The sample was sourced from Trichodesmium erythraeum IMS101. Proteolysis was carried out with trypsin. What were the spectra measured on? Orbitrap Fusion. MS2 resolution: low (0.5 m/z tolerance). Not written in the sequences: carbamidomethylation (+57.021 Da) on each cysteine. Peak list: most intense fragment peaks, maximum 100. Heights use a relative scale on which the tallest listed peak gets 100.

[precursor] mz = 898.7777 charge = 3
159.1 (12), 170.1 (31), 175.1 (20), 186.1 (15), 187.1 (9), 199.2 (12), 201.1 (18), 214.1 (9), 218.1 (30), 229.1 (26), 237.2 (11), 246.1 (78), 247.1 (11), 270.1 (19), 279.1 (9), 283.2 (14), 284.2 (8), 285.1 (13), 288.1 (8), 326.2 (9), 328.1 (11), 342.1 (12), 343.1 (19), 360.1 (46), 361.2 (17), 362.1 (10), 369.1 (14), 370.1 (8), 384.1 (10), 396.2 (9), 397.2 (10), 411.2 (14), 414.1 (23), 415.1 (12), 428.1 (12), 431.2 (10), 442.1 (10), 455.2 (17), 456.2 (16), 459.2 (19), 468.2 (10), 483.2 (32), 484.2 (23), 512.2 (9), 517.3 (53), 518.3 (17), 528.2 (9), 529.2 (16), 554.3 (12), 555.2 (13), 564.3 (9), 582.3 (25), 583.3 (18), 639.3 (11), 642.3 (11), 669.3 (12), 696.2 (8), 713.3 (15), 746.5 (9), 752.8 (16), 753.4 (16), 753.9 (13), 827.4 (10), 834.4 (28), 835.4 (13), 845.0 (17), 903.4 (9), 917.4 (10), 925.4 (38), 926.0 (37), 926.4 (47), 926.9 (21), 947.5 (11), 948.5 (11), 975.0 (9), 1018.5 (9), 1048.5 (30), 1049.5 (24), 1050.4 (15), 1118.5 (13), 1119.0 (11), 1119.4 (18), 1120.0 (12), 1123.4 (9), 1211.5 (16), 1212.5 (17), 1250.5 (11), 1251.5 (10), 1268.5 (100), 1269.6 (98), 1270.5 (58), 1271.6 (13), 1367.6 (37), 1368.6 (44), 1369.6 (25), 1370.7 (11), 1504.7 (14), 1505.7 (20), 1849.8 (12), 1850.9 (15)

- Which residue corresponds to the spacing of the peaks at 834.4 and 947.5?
  The peaks are 113.1 apart, matching leucine or isoleucine (L/I) with residue mass 113.1.

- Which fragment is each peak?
  175.1 -> y1, 517.3 -> y4, 834.4 -> y7, 947.5 -> y8, 1048.5 -> y9, 1211.5 -> y10, 1268.5 -> y11, 1367.6 -> y12, 1504.7 -> y13, 752.8 -> y13 2+, 1849.8 -> y16, 925.4 -> y16 2+, 975.0 -> y17 2+, 1018.5 -> y18 2+, 1118.5 -> y20 2+, 246.1 -> b2, 360.1 -> b3, 459.2 -> b4, 1250.5 -> y11-H2O, 229.1 -> b2-NH3, 342.1 -> b3-H2O, 442.1 -> b4-NH3, 528.2 -> b5-H2O, 529.2 -> b5-NH3, 642.3 -> b6-NH3, 827.4 -> b8-H2O, 218.1 -> a2, 431.2 -> a4, 746.5 -> b7 or y20 3+, 518.3 -> y4 M+1, 835.4 -> y7 M+1, 1049.5 -> y9 M+1, 1251.5 -> y11-H2O M+1, 1269.6 -> y11 M+1, 1850.9 -> y16 M+1

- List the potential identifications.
  NMNVSLSVPTFHVGYTITTDNLDR (firm, 99%)